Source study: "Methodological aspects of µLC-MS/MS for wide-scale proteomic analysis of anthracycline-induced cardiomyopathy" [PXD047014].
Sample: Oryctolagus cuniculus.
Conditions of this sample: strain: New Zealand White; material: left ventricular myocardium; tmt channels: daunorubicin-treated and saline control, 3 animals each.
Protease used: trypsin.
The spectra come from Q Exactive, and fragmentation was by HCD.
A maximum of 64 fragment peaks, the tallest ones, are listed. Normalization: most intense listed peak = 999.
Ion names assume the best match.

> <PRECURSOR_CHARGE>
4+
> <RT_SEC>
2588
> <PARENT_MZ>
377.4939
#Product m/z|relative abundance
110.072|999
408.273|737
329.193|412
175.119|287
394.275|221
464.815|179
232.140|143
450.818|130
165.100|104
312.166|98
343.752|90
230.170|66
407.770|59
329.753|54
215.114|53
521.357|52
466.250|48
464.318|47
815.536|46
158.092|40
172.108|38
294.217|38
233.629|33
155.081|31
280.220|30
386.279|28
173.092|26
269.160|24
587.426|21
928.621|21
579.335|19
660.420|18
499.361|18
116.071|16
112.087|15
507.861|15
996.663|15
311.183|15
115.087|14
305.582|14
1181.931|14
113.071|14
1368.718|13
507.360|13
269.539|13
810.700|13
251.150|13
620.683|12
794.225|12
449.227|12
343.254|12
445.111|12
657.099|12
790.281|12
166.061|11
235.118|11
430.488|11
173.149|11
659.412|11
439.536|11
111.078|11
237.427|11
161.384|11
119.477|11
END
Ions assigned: 110.07 imm. H | 112.09 imm. R-NH3 | 155.08 internal PG | 158.09 y1-NH3 | 165.10 y3 2+ | 175.12 y1 | 215.11 y2-NH3 | 230.17 intact tag | 232.14 y2 | 233.63 y4 2+ | 235.12 internal HP | 251.15 internal LH | 294.22 b1 2+ | 311.18 y3-H2O | 312.17 y3-NH3 | 329.19 y3 | 343.75 b2 2+ | 408.27 b3 2+ | 449.23 y4-NH3 | 464.82 b4 2+ | 466.25 y4 | 521.36 b5 2+ | 579.34 y5 | 587.43 b1 | 815.54 b3 | 928.62 b4
What it could be: {"(+229.16)-K(+229.16)VEILHPGR": 0.99}
Modified residues: a TMT 6/10/11-plex tag on the N-terminus and a TMT 6/10/11-plex tag on K1
Calculated monoisotopic mass: 1505.9448 Da
Error: +1.1 ppm
Neutral mass: 1505.946 Da